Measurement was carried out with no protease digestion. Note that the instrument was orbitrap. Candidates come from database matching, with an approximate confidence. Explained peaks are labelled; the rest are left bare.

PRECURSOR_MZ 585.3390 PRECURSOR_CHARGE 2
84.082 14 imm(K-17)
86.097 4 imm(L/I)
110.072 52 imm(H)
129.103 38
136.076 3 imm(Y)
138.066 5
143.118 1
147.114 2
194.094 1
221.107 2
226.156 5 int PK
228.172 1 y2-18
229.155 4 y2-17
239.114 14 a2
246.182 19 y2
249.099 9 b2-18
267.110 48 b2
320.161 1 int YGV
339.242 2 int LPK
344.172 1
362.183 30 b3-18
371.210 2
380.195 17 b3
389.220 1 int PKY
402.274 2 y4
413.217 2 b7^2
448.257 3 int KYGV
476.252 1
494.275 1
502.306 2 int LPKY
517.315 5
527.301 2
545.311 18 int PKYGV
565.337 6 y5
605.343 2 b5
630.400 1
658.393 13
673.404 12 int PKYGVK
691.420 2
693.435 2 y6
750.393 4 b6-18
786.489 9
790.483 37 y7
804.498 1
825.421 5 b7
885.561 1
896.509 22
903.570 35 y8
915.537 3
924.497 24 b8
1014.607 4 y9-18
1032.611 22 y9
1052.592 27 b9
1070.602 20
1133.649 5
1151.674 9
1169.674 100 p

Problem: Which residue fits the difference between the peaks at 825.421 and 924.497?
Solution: Gap: 99.076 | Match: valine (V) | Residue mass: 99.068

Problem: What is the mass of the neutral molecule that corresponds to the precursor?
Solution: From (m/z − 1.00728) × 2 we get 1168.663 Da.

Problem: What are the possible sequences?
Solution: HELPKYGVKV (near certain)

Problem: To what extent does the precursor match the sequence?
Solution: Against the calculated m/z of 585.3375, the error is +2.6 ppm.

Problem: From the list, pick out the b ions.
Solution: b2, b3, b5, b7, b8 and b9.

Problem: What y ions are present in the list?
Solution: y2, y4, y5, y6, y7, y8 and y9.

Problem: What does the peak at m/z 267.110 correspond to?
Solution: What appears at m/z 267.110 is b2, namely the first 2 residues (HE), charge 1+.